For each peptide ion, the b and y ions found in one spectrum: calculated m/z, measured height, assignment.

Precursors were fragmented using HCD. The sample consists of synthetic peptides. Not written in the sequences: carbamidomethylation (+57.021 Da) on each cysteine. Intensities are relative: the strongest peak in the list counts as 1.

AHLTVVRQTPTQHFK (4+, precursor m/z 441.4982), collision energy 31
147.113 [0.238] = y1
209.103 [1.000] = b2
216.124 [0.056] = y3++
294.181 [0.280] = y2
322.187 [0.243] = b3
379.203 [0.098] = y6++
389.240 [0.056] = b7++
414.563 [0.024] = y10+++
423.235 [0.127] = b4
431.240 [0.304] = y3
453.269 [0.235] = b8++
481.269 [0.067] = y12+++
493.756 [0.018] = y8++
503.793 [0.509] = b9++
518.963 [0.025] = y13+++
522.303 [0.100] = b5
559.299 [0.164] = y4
564.650 [0.029] = y14+++
571.807 [0.026] = y9++
602.844 [0.065] = b11++
621.341 [0.173] = y10++
660.346 [0.148] = y5
670.875 [0.261] = y11++
721.399 [0.400] = y12++
757.399 [0.154] = y6
1006.579 [0.019] = b9

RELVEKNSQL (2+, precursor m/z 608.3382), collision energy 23
260.160 [0.169] = y2
347.193 [0.186] = y3
399.235 [0.063] = b3
461.235 [0.201] = y4
478.762 [0.076] = b8++
498.303 [0.362] = b4
542.791 [1.000] = b9++
589.330 [0.188] = y5
627.346 [0.599] = b5
718.373 [0.194] = y6
755.441 [0.415] = b6
869.484 [0.392] = b7
956.516 [0.212] = b8
1059.568 [0.087] = y9

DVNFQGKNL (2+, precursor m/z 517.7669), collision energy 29
132.102 [0.268] = y1
215.103 [1.000] = b2
246.145 [0.302] = y2
280.164 [0.010] = y5++
329.146 [0.866] = b3
353.698 [0.076] = y6++
374.240 [0.156] = y3
395.198 [0.017] = b7++
410.719 [0.108] = y7++
431.261 [0.746] = y4
452.220 [0.031] = b8++
476.214 [0.241] = b4
559.320 [0.388] = y5
604.273 [0.061] = b5
661.294 [0.031] = b6
706.388 [0.384] = y6
789.389 [0.060] = b7
820.431 [0.634] = y7
903.432 [0.177] = b8

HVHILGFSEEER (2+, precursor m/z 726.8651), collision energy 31
175.119 [0.175] = y1
237.135 [0.950] = b2
304.162 [0.194] = y2
374.194 [0.158] = b3
433.204 [0.079] = y3
487.278 [0.150] = b4
562.247 [0.024] = y4
575.288 [0.005] = b10++
600.362 [0.092] = b5
608.801 [0.445] = y10++
649.279 [0.081] = y5
657.383 [0.028] = b6
658.336 [0.048] = y11++
796.347 [0.101] = y6
804.452 [0.017] = b7
853.369 [0.594] = y7
966.453 [0.979] = y8
1020.526 [0.006] = b9
1079.537 [0.513] = y9
1149.569 [0.015] = b10
1216.596 [1.000] = y10
1278.611 [0.009] = b11
1315.664 [0.074] = y11

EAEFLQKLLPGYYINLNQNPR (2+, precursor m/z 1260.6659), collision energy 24
272.172 [0.045] = y2
386.215 [0.033] = y3
590.282 [0.052] = b5
628.316 [0.033] = y5
718.341 [0.081] = b6
846.436 [0.065] = b7
855.443 [0.032] = y7
901.999 [0.037] = y15++
959.520 [0.292] = b8
1022.571 [0.023] = y17++
1072.604 [0.809] = b9
1096.105 [0.051] = y18++
1131.591 [0.047] = y9
1351.675 [0.038] = y11
1389.741 [0.041] = b12
1448.728 [1.000] = y12
1561.812 [0.179] = y13
1665.889 [0.022] = b14
1674.896 [0.136] = y14
1802.991 [0.030] = y15

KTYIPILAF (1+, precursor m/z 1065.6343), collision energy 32
166.086 [0.088] = y1
230.150 [0.193] = b2
237.123 [0.228] = y2
350.207 [0.272] = y3
393.213 [0.204] = b3
506.297 [0.842] = b4
560.344 [1.000] = y5
603.350 [0.216] = b5
673.428 [0.126] = y6
716.434 [0.379] = b6
829.518 [0.325] = b7
900.555 [0.202] = b8

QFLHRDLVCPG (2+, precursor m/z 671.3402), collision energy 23
173.092 [1.000] = y2
276.134 [0.102] = b2
333.123 [0.797] = y3
389.218 [0.059] = b3
399.206 [0.013] = b6++
432.191 [0.020] = y4
455.748 [0.046] = b7++
477.235 [0.024] = y8++
505.283 [0.107] = b8++
526.277 [0.029] = b4
533.777 [0.047] = y9++
545.275 [0.013] = y5
585.298 [0.923] = b9++
607.311 [0.029] = y10++
633.824 [0.033] = b10++
660.302 [0.006] = y6
682.378 [0.026] = b5
797.405 [0.025] = b6
816.403 [0.114] = y7
910.489 [0.065] = b7
953.462 [0.152] = y8
1009.558 [0.480] = b8
1066.546 [0.129] = y9
1169.588 [0.258] = b9
1213.615 [0.005] = y10

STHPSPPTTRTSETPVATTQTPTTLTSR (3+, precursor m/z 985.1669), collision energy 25
326.146 [1.000] = b3
363.199 [0.041] = y3
423.199 [0.042] = b4
510.231 [0.220] = b5
690.331 [0.053] = b13++
737.399 [0.136] = y14++
740.855 [0.072] = b14++
775.431 [0.349] = y7
838.916 [0.114] = b16++
874.434 [0.095] = b17++
876.479 [0.219] = y8
924.958 [0.064] = b18++
975.482 [0.046] = b19++
1004.537 [0.146] = y9
1039.511 [0.048] = b20++
1090.035 [0.042] = b21++
1105.585 [0.149] = y10
1206.632 [0.167] = y11
1222.635 [0.255] = y23++
1266.151 [0.077] = y24++
1277.670 [0.113] = y12
1314.677 [0.806] = y25++
1473.791 [0.056] = y14

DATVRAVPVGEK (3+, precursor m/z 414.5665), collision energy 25
147.113 [0.053] = y1
187.071 [0.139] = b2
265.153 [0.251] = y5++
272.148 [0.017] = b5++
276.155 [0.013] = y2
288.119 [0.017] = b3
307.666 [0.058] = b6++
333.177 [0.123] = y3
357.201 [0.006] = b7++
405.727 [0.007] = b8++
428.256 [0.054] = y8++
432.245 [0.062] = y4
477.790 [0.130] = y9++
528.314 [1.000] = y10++
529.298 [0.617] = y5
543.289 [0.031] = b5
563.833 [0.070] = y11++
614.326 [0.184] = b6
713.394 [0.105] = b7
909.515 [0.023] = b9

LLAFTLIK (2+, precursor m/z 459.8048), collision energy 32
147.113 [0.181] = y1
227.175 [0.401] = b2
260.197 [0.132] = y2
474.329 [0.087] = y4
621.397 [0.094] = y5
692.434 [1.000] = y6
805.518 [0.341] = y7

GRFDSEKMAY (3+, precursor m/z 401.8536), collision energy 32
182.081 [1.000] = y1
214.130 [0.273] = b2
253.118 [0.114] = y2
361.198 [0.093] = b3
410.701 [0.026] = b7++
476.221 [0.752] = b8++
476.225 [0.752] = b4
511.740 [0.141] = b9++
512.254 [0.242] = y4
563.257 [0.218] = b5
692.300 [0.587] = b6
820.395 [0.193] = b7

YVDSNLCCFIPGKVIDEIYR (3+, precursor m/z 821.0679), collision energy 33
175.119 [0.139] = y1
263.139 [0.267] = b2
378.166 [0.098] = b3
451.266 [0.039] = y3
518.295 [0.035] = y8++
546.806 [0.035] = y9++
580.309 [0.199] = y4
595.332 [0.322] = y10++
695.336 [0.090] = y5
808.420 [0.162] = y6
885.439 [0.135] = y14++
907.488 [0.134] = y7
941.981 [0.089] = y15++
1035.583 [0.041] = y8
1042.519 [0.086] = y17++
1092.605 [0.098] = y9
1100.032 [0.270] = y18++
1189.658 [1.000] = y10
1302.742 [0.085] = y11

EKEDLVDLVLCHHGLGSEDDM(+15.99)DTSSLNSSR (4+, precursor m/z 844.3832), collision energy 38
175.119 [0.193] = y1
232.117 [0.011] = y4++
258.145 [0.155] = b2
262.151 [0.112] = y2
349.183 [0.209] = y3
387.187 [0.147] = b3
463.226 [0.556] = y4
502.214 [0.088] = b4
576.310 [0.349] = y5
615.298 [0.053] = b5
663.342 [0.704] = y6
714.367 [0.093] = b6
716.341 [0.021] = b19+++
750.374 [1.000] = y7
823.404 [0.019] = b14++
829.394 [0.090] = b7
851.422 [0.440] = y8
942.478 [0.041] = b8
966.449 [0.309] = y9
1041.546 [0.026] = b9

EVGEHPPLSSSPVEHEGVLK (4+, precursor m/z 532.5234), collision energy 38
147.113 [0.680] = y1
229.118 [0.105] = b2
260.197 [0.347] = y2
286.140 [0.076] = b3
304.171 [0.080] = y8+++
336.522 [0.042] = y9+++
341.698 [0.116] = y6++
416.287 [0.392] = y4
455.753 [0.096] = y8++
504.280 [1.000] = y9++
525.951 [0.092] = y15+++
545.329 [0.375] = y5
547.796 [0.203] = y10++
552.241 [0.309] = b5
609.293 [0.324] = b12++
634.828 [0.097] = y12++
649.294 [0.149] = b6
658.828 [0.112] = b13++
682.388 [0.603] = y6
739.896 [0.082] = y14++
788.422 [0.282] = y15++
811.431 [0.738] = y7
856.400 [0.072] = b16++
910.499 [0.371] = y8
1007.552 [0.526] = y9
1094.584 [0.090] = y10
1181.616 [0.043] = y11
1217.580 [0.031] = b12
1268.648 [0.116] = y12